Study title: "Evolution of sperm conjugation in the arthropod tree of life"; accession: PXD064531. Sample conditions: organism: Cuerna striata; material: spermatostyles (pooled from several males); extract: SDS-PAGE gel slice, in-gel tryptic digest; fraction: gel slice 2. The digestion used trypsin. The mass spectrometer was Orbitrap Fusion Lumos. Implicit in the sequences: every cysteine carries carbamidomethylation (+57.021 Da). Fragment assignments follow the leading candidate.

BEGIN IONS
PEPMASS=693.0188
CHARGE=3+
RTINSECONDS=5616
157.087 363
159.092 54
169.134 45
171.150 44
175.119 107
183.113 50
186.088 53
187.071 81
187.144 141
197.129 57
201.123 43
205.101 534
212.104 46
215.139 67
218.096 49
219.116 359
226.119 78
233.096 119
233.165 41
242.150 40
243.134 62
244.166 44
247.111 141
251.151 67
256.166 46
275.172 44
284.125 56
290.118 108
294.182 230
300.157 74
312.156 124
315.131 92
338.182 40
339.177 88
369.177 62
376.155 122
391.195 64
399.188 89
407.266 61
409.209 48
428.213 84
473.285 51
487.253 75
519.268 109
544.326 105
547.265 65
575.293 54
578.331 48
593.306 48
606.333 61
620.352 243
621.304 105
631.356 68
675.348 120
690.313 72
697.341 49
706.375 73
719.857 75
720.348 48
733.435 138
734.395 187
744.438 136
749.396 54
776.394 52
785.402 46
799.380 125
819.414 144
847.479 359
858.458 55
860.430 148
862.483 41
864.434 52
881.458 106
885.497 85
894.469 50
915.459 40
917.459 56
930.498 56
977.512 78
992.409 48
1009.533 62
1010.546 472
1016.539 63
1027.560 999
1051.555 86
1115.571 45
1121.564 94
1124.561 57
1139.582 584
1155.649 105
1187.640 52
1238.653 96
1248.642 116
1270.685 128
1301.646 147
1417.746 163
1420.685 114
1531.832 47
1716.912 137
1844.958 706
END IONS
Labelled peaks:
  294.182 y2 +FK
  407.266 y3 +L
  544.326 y4 +H
  631.356 y5 +S
  744.438 y6 +L
  930.498 y8 +AD
  1027.560 y9 +P
  1155.649 y10 +K
  578.331 y10^2
  1270.685 y11 +D
  1417.746 y12 +F
  1716.912 y15 +GEL
  894.469 y16^2 +A
  1844.958 y17 +G
  233.096 b2 +TM
  290.118 b3 +G
  1009.533 y9-H2O
  1010.546 y9-NH3
  205.101 a2
  186.088 internal-GAG
  284.125 internal-PAD
  300.157 internal-GEL
  315.131 internal-GAGE
  338.182 internal-LSH
  391.195 internal-FDK
  621.304 internal-PADLSH
Proposed peptide: TMGAGELFDKPADLSHLFK
Estimated confidence: 0.99
Competing matches: none
Modified residues: none | Molecular formula: C94H145N23O28S | Calculated mass: 2076.0350 Da | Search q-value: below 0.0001 | Observed mass: 2076.035 Da | Order not fixed by the main ion series: T1-M2, G5-L7, A12-D13, F18-K19
Apparently also in the isolation window: M(ox)VEYNIFNAIR (2+), giving y1 175.119, b2 247.111, b3 376.155, y4 473.285, y5 620.352, y6 733.435, y7 847.479, y9 1139.582, y10 1238.653